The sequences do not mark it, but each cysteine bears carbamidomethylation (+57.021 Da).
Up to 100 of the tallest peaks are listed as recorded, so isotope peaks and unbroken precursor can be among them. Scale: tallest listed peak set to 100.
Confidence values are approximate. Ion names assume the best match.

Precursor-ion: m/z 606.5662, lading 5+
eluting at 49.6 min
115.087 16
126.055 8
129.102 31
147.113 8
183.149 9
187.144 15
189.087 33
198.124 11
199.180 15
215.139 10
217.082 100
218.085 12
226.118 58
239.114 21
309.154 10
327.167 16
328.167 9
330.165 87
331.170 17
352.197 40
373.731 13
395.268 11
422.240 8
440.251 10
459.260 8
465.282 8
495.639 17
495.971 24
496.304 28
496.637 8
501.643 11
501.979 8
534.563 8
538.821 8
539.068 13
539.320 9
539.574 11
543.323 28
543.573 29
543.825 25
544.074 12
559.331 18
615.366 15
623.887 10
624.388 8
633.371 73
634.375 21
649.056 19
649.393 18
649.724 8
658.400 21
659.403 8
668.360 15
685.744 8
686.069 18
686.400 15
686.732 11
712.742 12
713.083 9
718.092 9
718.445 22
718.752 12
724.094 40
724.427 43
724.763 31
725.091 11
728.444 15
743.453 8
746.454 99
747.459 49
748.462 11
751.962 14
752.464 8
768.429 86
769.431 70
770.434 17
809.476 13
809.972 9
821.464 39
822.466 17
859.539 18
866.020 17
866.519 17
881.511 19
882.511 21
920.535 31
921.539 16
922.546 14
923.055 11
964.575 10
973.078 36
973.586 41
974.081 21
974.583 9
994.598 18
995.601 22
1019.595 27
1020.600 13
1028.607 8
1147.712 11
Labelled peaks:
746.454	b7
633.371	b6
747.459	b7 M+1
724.427	y19^3 M+1
973.586	y17^2 M+1
724.094	y19^3
352.197	b3
821.464	y7
973.078	y17^2
920.535	y8
129.102	y1-H2O
724.763	y19^3 M+2
1019.595	y9
634.375	b6 M+1
239.114	b2
658.400	y6
974.081	y17^2 M+2
649.056	y17^3
859.539	b8
559.331	y5
649.393	y17^3 M+1
866.519	y15^2 M+1
866.020	y15^2
822.466	y7 M+1
327.167	int. PQT
921.539	y8 M+1
728.444	b7-H2O
668.360	int. PQTLLD
751.962	y13^2
922.546	y8 M+2
1020.600	y9 M+1
373.731	b7^2
809.476	y14^2
748.462	b7 M+2
395.268	int. LPLA
501.643	y13^3
964.575	y17-NH3^2
623.887	y11^2
440.251	int. LPQT
309.154	int. PQT-H2O
809.972	y14^2 M+1
974.583	y17^2 M+3
743.453	y13-NH3^2
649.724	y17^3 M+2
752.464	y13^2 M+1
1028.607	y18-NH3^2
659.403	y6 M+1
624.388	y11^2 M+1
501.979	y13^3 M+1
147.113	y1
Match: THLPLALLPQTLLDQKVKVVYVARNAK
Match probability: 0.99
Monoisotopic mass: 3027.7961 Da | Error: -0.5 ppm | Backbone bonds with an ion: 16 of 26 | Order taken from the database: T1-H2, P4-A6, P9-Q10, T11-L12, Q15-K16, V17-K18, A23-A26

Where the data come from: Sample origin: Homo sapiens. The peptides result from digestion with trypsin. The fragmentation method was HCD.